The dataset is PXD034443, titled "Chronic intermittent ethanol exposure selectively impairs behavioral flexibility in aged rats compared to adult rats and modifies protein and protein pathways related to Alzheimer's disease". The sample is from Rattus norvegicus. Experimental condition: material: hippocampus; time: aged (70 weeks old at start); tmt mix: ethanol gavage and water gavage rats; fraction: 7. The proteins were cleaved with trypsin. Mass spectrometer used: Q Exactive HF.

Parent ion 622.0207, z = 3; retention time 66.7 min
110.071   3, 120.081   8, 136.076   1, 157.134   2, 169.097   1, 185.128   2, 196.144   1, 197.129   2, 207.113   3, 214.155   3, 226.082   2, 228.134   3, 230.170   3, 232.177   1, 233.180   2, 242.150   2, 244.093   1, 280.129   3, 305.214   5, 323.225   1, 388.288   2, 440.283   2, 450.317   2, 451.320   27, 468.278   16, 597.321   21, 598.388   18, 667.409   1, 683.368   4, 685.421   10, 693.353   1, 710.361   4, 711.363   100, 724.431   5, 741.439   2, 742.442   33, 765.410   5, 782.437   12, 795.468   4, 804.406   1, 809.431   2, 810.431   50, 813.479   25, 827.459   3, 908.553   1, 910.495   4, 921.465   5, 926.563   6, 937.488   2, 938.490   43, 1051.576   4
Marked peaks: [(120.08, "F immonium"), (136.08, "Y immonium"), (157.13, "int(IA-CO)"), (185.13, "int(IA)"), (214.16, "int(QI-CO)"), (226.08, "int(EN-H2O)"), (228.13, "int(VQ)"), (242.15, "int(QI)"), (244.09, "int(EN)"), (305.21, "cleaved tag"), (440.28, "a(1)"), (451.32, "y(1)"), (468.28, "b(1)"), (597.32, "b(2)"), (598.39, "y(2)"), (667.41, "y(3)-H2O"), (683.37, "a(3)"), (685.42, "y(3)"), (693.35, "b(3)-H2O"), (711.36, "b(3)"), (724.43, "y(4)-H2O"), (742.44, "y(4)"), (782.44, "a(4)"), (795.47, "y(5)-H2O"), (810.43, "b(4)"), (813.48, "y(5)"), (908.55, "y(6)-H2O"), (910.50, "a(5)"), (921.47, "b(5)-NH3"), (926.56, "y(6)"), (938.49, "b(5)"), (1051.58, "b(6)")]
First choice: (+304.21)-YENVQIAGSFK(+304.21)
Estimated probability: 99%
Modifications: a TMTpro tag on the N-terminus and a TMTpro tag on K11
Calculated monoisotopic mass: 1863.0387 Da
Error: +0.8 ppm
Explained intensity: 91%
Cleavages seen: 10 of 10
Measured neutral mass: 1863.040 Da
Order not shown by the fragments: none